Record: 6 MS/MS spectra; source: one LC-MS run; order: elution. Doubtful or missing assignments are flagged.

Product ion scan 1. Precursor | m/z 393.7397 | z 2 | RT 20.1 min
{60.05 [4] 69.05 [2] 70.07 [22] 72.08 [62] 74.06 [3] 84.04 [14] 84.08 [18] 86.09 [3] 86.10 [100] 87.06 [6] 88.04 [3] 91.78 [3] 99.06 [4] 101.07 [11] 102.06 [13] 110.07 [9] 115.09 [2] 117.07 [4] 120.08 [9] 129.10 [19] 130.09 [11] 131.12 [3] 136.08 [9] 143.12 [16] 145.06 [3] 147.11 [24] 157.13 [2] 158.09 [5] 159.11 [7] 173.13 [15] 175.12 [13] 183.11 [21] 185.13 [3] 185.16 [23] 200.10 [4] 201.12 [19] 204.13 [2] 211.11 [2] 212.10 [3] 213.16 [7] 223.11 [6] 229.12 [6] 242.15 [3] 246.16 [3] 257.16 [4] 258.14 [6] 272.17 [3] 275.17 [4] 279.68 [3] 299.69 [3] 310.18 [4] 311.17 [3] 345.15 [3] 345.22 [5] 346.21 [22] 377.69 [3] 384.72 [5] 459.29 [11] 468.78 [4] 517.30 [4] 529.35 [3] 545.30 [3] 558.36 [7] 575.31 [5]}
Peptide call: EVVIAQK
How sure: near certain, 98%
Peak annotations:
{60.05 [4][?] 69.05 [2][?] 70.07 [22][?] 72.08 [62][imm. V] 74.06 [3][?] 84.04 [14][imm. E-H2O] 84.08 [18][imm. K-NH3] 86.09 [3][?] 86.10 [100][imm. L/I] 87.06 [6][?] 88.04 [3][?] 91.78 [3][?] 99.06 [4][?] 101.07 [11][imm. Q] 102.06 [13][a1] 110.07 [9][?] 115.09 [2][?] 117.07 [4][?] 120.08 [9][?] 129.10 [19][y1-H2O] 130.09 [11][y1-NH3] 131.12 [3][?] 136.08 [9][?] 143.12 [16][?] 145.06 [3][?] 147.11 [24][y1] 157.13 [2][internal IA-CO] 158.09 [5][?] 159.11 [7][?] 173.13 [15][?] 175.12 [13][?] 183.11 [21][?] 185.13 [3][internal IA] 185.16 [23][internal VI-CO] 200.10 [4][internal AQ] 201.12 [19][a2] 204.13 [2][?] 211.11 [2][b2-H2O] 212.10 [3][?] 213.16 [7][internal VI] 223.11 [6][?] 229.12 [6][b2] 242.15 [3][?] 246.16 [3][?] 257.16 [4][y2-H2O] 258.14 [6][y2-NH3] 272.17 [3][?] 275.17 [4][y2] 279.68 [3][y5^2] 299.69 [3][?] 310.18 [4][b3-H2O] 311.17 [3][?] 345.15 [3][?] 345.22 [5][?] 346.21 [22][y3] 377.69 [3][?] 384.72 [5][?] 459.29 [11][y4] 468.78 [4][?] 517.30 [4][?] 529.35 [3][?] 545.30 [3][?] 558.36 [7][y5] 575.31 [5][?]}

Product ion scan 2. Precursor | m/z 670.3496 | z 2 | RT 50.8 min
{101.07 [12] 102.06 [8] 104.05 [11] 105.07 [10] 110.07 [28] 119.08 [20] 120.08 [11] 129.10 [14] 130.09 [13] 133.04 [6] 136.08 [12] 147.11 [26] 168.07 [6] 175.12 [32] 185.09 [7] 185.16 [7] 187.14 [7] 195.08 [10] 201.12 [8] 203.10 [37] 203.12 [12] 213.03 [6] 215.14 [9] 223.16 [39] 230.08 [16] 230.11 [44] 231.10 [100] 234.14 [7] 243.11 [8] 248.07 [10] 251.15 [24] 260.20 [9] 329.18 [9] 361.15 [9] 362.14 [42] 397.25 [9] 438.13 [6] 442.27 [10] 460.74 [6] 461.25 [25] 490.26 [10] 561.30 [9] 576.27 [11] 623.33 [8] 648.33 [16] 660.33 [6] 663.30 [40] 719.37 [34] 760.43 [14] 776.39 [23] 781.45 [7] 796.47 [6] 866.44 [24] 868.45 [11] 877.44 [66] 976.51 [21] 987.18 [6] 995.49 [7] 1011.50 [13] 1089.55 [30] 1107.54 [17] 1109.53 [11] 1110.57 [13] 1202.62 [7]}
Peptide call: TQVEQEVEHLK
How sure: very likely, 90%
Peak annotations:
{101.07 [12][imm. Q] 102.06 [8][imm. E] 104.05 [11][?] 105.07 [10][?] 110.07 [28][imm. H] 119.08 [20][?] 120.08 [11][?] 129.10 [14][y1-H2O] 130.09 [13][y1-NH3] 133.04 [6][?] 136.08 [12][?] 147.11 [26][y1] 168.07 [6][?] 175.12 [32][?] 185.09 [7][?] 185.16 [7][?] 187.14 [7][?] 195.08 [10][?] 201.12 [8][?] 203.10 [37][?] 203.12 [12][?] 213.03 [6][?] 215.14 [9][?] 223.16 [39][?] 230.08 [16][?] 230.11 [44][b2] 231.10 [100][?] 234.14 [7][?] 243.11 [8][?] 248.07 [10][?] 251.15 [24][?] 260.20 [9][y2] 329.18 [9][b3] 361.15 [9][?] 362.14 [42][?] 397.25 [9][y3] 438.13 [6][?] 442.27 [10][?] 460.74 [6][?] 461.25 [25][?] 490.26 [10][?] 561.30 [9][?] 576.27 [11][?] 623.33 [8][?] 648.33 [16][?] 660.33 [6][?] 663.30 [40][?] 719.37 [34][?] 760.43 [14][?] 776.39 [23][?] 781.45 [7][?] 796.47 [6][?] 866.44 [24][?] 868.45 [11][?] 877.44 [66][?] 976.51 [21][?] 987.18 [6][?] 995.49 [7][?] 1011.50 [13][y8] 1089.55 [30][?] 1107.54 [17][?] 1109.53 [11][?] 1110.57 [13][?] 1202.62 [7][?]}
Likely co-fragmented peptide: TEMVTISDASQR, 2+, precursor 669.32. Ions: y1 175.12, b2 231.10, b3 362.14, y4 461.25, y5 576.27, y6 663.30, y7 776.39, y8 877.44, y9 976.51, y10 1107.54

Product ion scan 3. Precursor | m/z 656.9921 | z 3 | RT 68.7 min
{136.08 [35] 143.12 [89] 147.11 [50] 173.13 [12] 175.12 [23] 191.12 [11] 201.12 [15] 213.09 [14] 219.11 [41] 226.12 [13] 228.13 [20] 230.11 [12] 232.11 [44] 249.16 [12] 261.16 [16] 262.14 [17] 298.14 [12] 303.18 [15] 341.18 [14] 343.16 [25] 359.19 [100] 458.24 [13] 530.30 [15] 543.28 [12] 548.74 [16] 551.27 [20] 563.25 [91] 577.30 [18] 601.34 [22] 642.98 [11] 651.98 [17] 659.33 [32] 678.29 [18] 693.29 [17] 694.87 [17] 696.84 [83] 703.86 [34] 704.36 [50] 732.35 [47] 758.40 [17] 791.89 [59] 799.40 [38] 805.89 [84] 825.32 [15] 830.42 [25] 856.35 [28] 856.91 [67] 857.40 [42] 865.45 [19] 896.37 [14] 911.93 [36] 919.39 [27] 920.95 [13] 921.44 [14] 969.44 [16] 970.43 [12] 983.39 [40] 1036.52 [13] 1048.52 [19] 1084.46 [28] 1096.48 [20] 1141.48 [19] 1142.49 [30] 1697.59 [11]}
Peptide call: FGSRDPVRTNFDAFPDK
How sure: very likely, 90%
Peak annotations:
{136.08 [35][?] 143.12 [89][?] 147.11 [50][y1] 173.13 [12][?] 175.12 [23][?] 191.12 [11][?] 201.12 [15][?] 213.09 [14][?] 219.11 [41][?] 226.12 [13][?] 228.13 [20][?] 230.11 [12][?] 232.11 [44][?] 249.16 [12][?] 261.16 [16][?] 262.14 [17][y2] 298.14 [12][?] 303.18 [15][?] 341.18 [14][y3-H2O] 343.16 [25][?] 359.19 [100][y3] 458.24 [13][b8^2] 530.30 [15][?] 543.28 [12][?] 548.74 [16][?] 551.27 [20][?] 563.25 [91][b5] 577.30 [18][y5] 601.34 [22][?] 642.98 [11][?] 651.98 [17][?] 659.33 [32][?] 678.29 [18][?] 693.29 [17][?] 694.87 [17][?] 696.84 [83][b12^2] 703.86 [34][y12^2] 704.36 [50][y12^2 iso1] 732.35 [47][b13^2] 758.40 [17][?] 791.89 [59][?] 799.40 [38][?] 805.89 [84][b14^2] 825.32 [15][?] 830.42 [25][y14-H2O^2] 856.35 [28][?] 856.91 [67][?] 857.40 [42][?] 865.45 [19][?] 896.37 [14][?] 911.93 [36][b16^2] 919.39 [27][?] 920.95 [13][?] 921.44 [14][?] 969.44 [16][?] 970.43 [12][?] 983.39 [40][?] 1036.52 [13][?] 1048.52 [19][?] 1084.46 [28][?] 1096.48 [20][?] 1141.48 [19][?] 1142.49 [30][?] 1697.59 [11][?]}

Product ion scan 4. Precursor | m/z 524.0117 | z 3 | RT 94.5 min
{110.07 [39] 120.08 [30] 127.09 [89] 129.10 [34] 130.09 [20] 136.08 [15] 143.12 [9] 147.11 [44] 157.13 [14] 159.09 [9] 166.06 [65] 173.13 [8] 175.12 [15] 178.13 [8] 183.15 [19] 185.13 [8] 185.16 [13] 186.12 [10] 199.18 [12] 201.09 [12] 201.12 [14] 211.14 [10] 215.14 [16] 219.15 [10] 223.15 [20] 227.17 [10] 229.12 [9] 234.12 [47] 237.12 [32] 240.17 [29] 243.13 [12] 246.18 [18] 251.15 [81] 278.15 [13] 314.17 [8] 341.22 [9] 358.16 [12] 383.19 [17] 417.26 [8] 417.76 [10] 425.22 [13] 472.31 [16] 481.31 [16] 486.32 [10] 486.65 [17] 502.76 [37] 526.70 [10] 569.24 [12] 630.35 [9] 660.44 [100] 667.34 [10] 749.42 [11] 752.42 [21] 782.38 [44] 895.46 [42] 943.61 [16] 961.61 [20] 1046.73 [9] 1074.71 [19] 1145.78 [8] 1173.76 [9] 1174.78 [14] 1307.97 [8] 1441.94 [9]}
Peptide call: IHPLVRLPLATIVK
How sure: toss-up, 60%
Next best: none of these (toss-up, 40%)
Peak annotations:
{110.07 [39][imm. H] 120.08 [30][?] 127.09 [89][?] 129.10 [34][y1-H2O] 130.09 [20][y1-NH3] 136.08 [15][?] 143.12 [9][?] 147.11 [44][y1] 157.13 [14][?] 159.09 [9][?] 166.06 [65][?] 173.13 [8][?] 175.12 [15][?] 178.13 [8][?] 183.15 [19][?] 185.13 [8][?] 185.16 [13][?] 186.12 [10][?] 199.18 [12][?] 201.09 [12][?] 201.12 [14][?] 211.14 [10][?] 215.14 [16][?] 219.15 [10][?] 223.15 [20][a2] 227.17 [10][?] 229.12 [9][?] 234.12 [47][?] 237.12 [32][?] 240.17 [29][?] 243.13 [12][?] 246.18 [18][y2] 251.15 [81][b2] 278.15 [13][?] 314.17 [8][?] 341.22 [9][?] 358.16 [12][?] 383.19 [17][?] 417.26 [8][?] 417.76 [10][?] 425.22 [13][?] 472.31 [16][?] 481.31 [16][?] 486.32 [10][y13^3] 486.65 [17][y13^3 iso1] 502.76 [37][?] 526.70 [10][?] 569.24 [12][?] 630.35 [9][?] 660.44 [100][y12^2] 667.34 [10][?] 749.42 [11][?] 752.42 [21][?] 782.38 [44][?] 895.46 [42][?] 943.61 [16][?] 961.61 [20][?] 1046.73 [9][?] 1074.71 [19][?] 1145.78 [8][?] 1173.76 [9][?] 1174.78 [14][?] 1307.97 [8][?] 1441.94 [9][?]}

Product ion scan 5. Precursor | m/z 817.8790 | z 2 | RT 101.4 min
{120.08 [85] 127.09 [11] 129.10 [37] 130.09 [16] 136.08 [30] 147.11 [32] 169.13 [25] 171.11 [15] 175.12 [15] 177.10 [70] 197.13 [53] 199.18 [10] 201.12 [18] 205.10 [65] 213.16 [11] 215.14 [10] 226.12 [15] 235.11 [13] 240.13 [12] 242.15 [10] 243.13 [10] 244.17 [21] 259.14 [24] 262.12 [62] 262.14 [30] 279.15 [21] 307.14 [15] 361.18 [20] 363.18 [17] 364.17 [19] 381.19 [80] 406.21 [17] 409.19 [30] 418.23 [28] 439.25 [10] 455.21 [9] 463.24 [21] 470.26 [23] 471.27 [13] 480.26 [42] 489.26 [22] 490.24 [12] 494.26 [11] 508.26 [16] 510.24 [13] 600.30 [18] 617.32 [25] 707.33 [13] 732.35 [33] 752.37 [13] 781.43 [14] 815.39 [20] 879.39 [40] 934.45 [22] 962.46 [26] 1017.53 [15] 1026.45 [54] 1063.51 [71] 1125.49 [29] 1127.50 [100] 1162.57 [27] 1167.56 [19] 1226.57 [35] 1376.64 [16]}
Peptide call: GFGFVTFM[Oxidation]DQAGVDK
How sure: near certain, 99%
Peak annotations:
{120.08 [85][imm. F] 127.09 [11][?] 129.10 [37][y1-H2O] 130.09 [16][y1-NH3] 136.08 [30][?] 147.11 [32][y1] 169.13 [25][?] 171.11 [15][?] 175.12 [15][?] 177.10 [70][a2] 197.13 [53][?] 199.18 [10][?] 201.12 [18][internal VT] 205.10 [65][b2] 213.16 [11][?] 215.14 [10][?] 226.12 [15][?] 235.11 [13][?] 240.13 [12][?] 242.15 [10][?] 243.13 [10][?] 244.17 [21][?] 259.14 [24][?] 262.12 [62][b3] 262.14 [30][y2] 279.15 [21][?] 307.14 [15][?] 361.18 [20][?] 363.18 [17][?] 364.17 [19][?] 381.19 [80][a4] 406.21 [17][?] 409.19 [30][b4] 418.23 [28][y4] 439.25 [10][?] 455.21 [9][?] 463.24 [21][?] 470.26 [23][?] 471.27 [13][?] 480.26 [42][a5] 489.26 [22][y5] 490.24 [12][b5-H2O] 494.26 [11][?] 508.26 [16][b5] 510.24 [13][?] 600.30 [18][y6-NH3] 617.32 [25][y6] 707.33 [13][?] 732.35 [33][y7] 752.37 [13][?] 781.43 [14][?] 815.39 [20][y8-CH4SO] 879.39 [40][y8] 934.45 [22][?] 962.46 [26][?] 1017.53 [15][?] 1026.45 [54][y9] 1063.51 [71][y10-CH4SO] 1125.49 [29][?] 1127.50 [100][y10] 1162.57 [27][y11-CH4SO] 1167.56 [19][?] 1226.57 [35][y11] 1376.64 [16][?]}

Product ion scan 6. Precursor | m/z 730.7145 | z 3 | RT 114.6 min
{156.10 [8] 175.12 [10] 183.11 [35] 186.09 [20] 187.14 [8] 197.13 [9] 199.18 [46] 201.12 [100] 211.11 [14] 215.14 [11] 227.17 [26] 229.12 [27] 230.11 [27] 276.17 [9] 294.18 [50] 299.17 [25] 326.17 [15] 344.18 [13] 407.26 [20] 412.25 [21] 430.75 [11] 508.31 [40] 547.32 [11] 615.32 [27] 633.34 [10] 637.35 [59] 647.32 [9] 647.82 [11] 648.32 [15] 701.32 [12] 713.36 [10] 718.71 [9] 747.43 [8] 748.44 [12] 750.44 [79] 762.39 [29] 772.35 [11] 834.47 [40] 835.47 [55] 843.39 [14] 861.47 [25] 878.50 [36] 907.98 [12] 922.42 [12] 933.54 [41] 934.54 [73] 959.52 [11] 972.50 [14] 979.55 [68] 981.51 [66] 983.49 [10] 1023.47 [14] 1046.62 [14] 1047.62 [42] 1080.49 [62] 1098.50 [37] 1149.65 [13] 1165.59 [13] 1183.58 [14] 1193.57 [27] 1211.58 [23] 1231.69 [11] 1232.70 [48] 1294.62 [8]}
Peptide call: EVFTRFC[Carbamidomethyl]TGLTQIETLFK
How sure: near certain, 99%
Peak annotations:
{156.10 [8][?] 175.12 [10][?] 183.11 [35][?] 186.09 [20][?] 187.14 [8][internal LT-CO] 197.13 [9][internal LT-H2O] 199.18 [46][?] 201.12 [100][a2] 211.11 [14][b2-H2O] 215.14 [11][internal LT] 227.17 [26][?] 229.12 [27][b2] 230.11 [27][internal TQ] 276.17 [9][y2-H2O] 294.18 [50][y2] 299.17 [25][?] 326.17 [15][internal IET-H2O] 344.18 [13][internal IET] 407.26 [20][y3] 412.25 [21][?] 430.75 [11][y7-H2O^2] 508.31 [40][y4] 547.32 [11][?] 615.32 [27][b5-H2O] 633.34 [10][b5] 637.35 [59][y5] 647.32 [9][?] 647.82 [11][?] 648.32 [15][?] 701.32 [12][?] 713.36 [10][?] 718.71 [9][?] 747.43 [8][?] 748.44 [12][?] 750.44 [79][y6] 762.39 [29][b6-H2O] 772.35 [11][?] 834.47 [40][?] 835.47 [55][?] 843.39 [14][?] 861.47 [25][y7-NH3] 878.50 [36][y7] 907.98 [12][y15^2] 922.42 [12][b7-H2O] 933.54 [41][?] 934.54 [73][?] 959.52 [11][?] 972.50 [14][y16-H2O^2] 979.55 [68][y8] 981.51 [66][y16^2] 983.49 [10][?] 1023.47 [14][b8-H2O] 1046.62 [14][?] 1047.62 [42][?] 1080.49 [62][b9-H2O] 1098.50 [37][b9] 1149.65 [13][y10] 1165.59 [13][?] 1183.58 [14][?] 1193.57 [27][b10-H2O] 1211.58 [23][b10] 1231.69 [11][?] 1232.70 [48][?] 1294.62 [8][b11-H2O]}

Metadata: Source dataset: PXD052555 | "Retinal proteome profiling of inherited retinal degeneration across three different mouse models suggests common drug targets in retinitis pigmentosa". Taxonomy: Mus musculus. Retinal proteomes of inherited retinal degeneration mouse models were compared with age- and sex-matched wild-type mice to find shared disease pathways and possible drug targets in retinitis pigmentosa. This set holds the rd10 cohort reared in darkness to postnatal day 28, then moved to cyclic light and sampled at postnatal day 38, with 6 rd10 and 6 wild-type retinas analysed by data-dependent acquisition. Frozen retinas ground in liquid nitrogen, lysed in SDC buffer, reduced with TCEP, alkylated with chloroacetamide, digested with Lys-C and trypsin, desalted on C18; label-free DDA LC-MS/MS on Q Exactive, MaxQuant/MaxLFQ quantification. Conditions of this sample: material: retina; genotype: wild type; health: healthy; time: postnatal day 38; setting: dark rearing to postnatal day 28, then cyclic light rearing for 9 days; sex: female. Protease for the digest: trypsin. Fragmentation by HCD; spectra measured on Q Exactive.